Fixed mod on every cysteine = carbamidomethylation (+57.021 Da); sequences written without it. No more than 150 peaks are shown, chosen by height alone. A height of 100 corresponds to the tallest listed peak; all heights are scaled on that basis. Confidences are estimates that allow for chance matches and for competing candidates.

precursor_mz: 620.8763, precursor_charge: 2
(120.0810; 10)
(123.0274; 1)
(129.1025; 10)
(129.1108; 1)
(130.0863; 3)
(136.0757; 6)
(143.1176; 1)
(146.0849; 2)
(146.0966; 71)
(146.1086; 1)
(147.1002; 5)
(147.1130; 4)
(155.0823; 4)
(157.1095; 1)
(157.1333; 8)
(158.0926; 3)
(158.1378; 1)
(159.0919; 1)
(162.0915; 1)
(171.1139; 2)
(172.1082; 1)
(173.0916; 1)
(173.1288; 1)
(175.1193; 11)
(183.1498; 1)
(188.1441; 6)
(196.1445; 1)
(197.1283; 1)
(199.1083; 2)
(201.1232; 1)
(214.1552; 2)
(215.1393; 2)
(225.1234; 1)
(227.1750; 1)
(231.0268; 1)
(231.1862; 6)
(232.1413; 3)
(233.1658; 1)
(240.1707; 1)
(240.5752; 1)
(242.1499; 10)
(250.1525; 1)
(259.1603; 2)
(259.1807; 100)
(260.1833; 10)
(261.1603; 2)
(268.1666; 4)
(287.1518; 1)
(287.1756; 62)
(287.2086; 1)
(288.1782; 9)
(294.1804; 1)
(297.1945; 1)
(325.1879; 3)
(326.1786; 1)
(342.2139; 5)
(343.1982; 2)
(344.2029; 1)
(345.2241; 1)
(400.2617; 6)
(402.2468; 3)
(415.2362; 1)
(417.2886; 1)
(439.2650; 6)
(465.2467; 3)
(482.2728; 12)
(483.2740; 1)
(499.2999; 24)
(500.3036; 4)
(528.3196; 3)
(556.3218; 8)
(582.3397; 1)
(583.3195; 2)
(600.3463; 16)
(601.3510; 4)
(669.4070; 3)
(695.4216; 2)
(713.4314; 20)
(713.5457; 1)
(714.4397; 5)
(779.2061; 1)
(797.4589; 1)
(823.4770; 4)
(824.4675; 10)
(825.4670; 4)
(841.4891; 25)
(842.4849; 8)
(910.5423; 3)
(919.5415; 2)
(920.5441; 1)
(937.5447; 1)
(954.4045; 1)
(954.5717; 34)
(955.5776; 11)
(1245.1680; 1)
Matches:
#1 (+26.02)-IFIQLTPGLGR (good, 85%)
Mods: an acetaldehyde adduct on the N-terminus | Mass error: +3.3 ppm | Share of listed intensity explained: 71% | Backbone bonds with an ion: 9 of 10 | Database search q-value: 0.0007 | Organism: Treponema denticola | Order not fixed by the main ion series: I1-F2
Peak annotations:
y_1	175.12
y_2	232.14
y_3	345.22
y_4	402.25
y_5	499.30
y_5++	250.15
y_6	600.35
y_7	713.43
y_8	841.49
y_9	954.57
b_2	287.18
b_3	400.26
b_4	528.32
y_1-H2O	157.11
y_1-NH3	158.09
y_5-NH3	482.27
y_6-H2O	582.34
y_6-NH3	583.32
y_7-H2O	695.42
y_8-H2O	823.48
y_8-NH3	824.47
y_9-NH3	937.54
a_2	259.18
int. GL-CO	143.12
int. PG	155.08
int. GL	171.11
int. LT-H2O	197.13
int. TP	199.11
int. IQ-CO	214.16
int. LT	215.14
int. FI-CO	233.17
int. IQ	242.15
int. FI	261.16
int. PGL	268.17
int. PGLG	325.19
int. QLT	343.20
Imm-F	120.08
a_2 isotope	260.18
b_2 isotope	288.18
int. QLT isotope	344.20
y_5-NH3 isotope	483.27
y_5 isotope	500.30
y_6 isotope	601.35
y_7 isotope	714.44
y_8-NH3 isotope	825.47
y_8 isotope	842.48
y_9 isotope	955.58

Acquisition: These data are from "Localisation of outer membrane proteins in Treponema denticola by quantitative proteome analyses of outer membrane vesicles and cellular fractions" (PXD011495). organism=Treponema denticola ATCC 35405. The sample: strain: ATCC 35405. The peptides come from proteins digested with trypsin. MS2 spectra: HCD, acquired on Q Exactive.